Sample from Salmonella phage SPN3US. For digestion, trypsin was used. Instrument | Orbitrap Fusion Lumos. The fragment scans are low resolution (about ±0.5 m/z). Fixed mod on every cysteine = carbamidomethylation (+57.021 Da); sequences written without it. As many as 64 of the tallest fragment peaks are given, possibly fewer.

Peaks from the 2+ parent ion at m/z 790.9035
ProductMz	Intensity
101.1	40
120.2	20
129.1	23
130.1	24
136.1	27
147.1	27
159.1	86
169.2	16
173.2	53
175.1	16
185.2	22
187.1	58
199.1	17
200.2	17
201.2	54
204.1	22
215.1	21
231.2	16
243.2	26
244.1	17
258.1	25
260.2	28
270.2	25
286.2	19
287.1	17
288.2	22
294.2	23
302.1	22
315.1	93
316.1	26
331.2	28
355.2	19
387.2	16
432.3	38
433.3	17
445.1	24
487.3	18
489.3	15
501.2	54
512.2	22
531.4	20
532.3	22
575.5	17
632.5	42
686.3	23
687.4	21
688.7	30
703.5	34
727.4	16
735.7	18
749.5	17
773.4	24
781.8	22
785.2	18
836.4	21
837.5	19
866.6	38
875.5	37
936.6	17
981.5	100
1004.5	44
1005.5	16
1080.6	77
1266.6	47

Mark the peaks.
[(147.1, "y_1+"), (260.2, "y_2+"), (331.2, "y_3+"), (432.3, "y_4+"), (531.4, "y_5+"), (632.5, "y_6+"), (703.5, "y_7+"), (866.6, "y_8+"), (981.5, "y_9+"), (1080.6, "y_10+"), (1266.6, "y_11+"), (187.1, "b_2+"), (315.1, "b_3+"), (501.2, "b_4+"), (129.1, "y_1-H2O+"), (130.1, "y_1-NH3+"), (243.2, "y_2-NH3+"), (781.8, "precursor-H2O++"), (136.1, "imm Y")]

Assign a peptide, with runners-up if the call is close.
DAQWVDYATVTALK (0.99)

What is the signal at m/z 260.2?
m/z 260.2 is assigned as y_2+, that is, the last 2 residues (LK), charge 1+.